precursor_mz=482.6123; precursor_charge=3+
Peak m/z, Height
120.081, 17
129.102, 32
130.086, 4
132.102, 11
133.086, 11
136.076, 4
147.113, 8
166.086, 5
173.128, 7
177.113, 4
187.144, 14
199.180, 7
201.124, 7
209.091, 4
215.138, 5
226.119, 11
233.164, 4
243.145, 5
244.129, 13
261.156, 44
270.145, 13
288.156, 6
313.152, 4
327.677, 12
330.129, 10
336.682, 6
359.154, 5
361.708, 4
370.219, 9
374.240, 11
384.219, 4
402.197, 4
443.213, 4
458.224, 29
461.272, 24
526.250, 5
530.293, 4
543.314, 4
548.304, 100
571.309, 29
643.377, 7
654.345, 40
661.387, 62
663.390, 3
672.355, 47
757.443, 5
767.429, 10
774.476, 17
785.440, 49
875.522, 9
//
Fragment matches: y1 (147.113); y2 (261.156); y3 (374.240); y4 (461.272); y5 (548.304); y6 (661.387); y7 (774.476); y8 (875.522); b2 (244.129); b3 (359.154); b4 (458.224); b5 (571.309); b6 (672.355); b6^2 (336.682); b7 (785.440); y1-H2O (129.102); y1-NH3 (130.086); y2-H2O (243.145); y5-H2O (530.293); y6-H2O (643.377); y7-NH3 (757.443); b2-H2O (226.119); b6-H2O (654.345); b6-H2O^2 (327.677); b7-H2O (767.429); b7-H2O^2 (384.219); a5 (543.314); LS-CO internal (173.128); LT-CO internal (187.144); LS internal (201.124); LT internal (215.138); LSS-H2O internal (270.145); LSS internal (288.156); N(+0.98)DV internal (330.129); SSIN internal (402.197); N(+0.98)DVL internal (443.213)
Top hit: KN(+0.98)DVLTLLSSINK - 85%; else another sequence or form - 15%
Modifications: deamidation on N2 | Calculated monoisotopic mass: 1444.8137 Da | Bonds covered: 11 of 12 | Protein's organism: Mus musculus | Precursor neutral mass: 1444.815 Da | Order not shown by the fragments: K1-N2

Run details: Derived from Mus musculus. Sample conditions: material: brain. The protease here was trypsin. Instrument for these spectra: Q Exactive.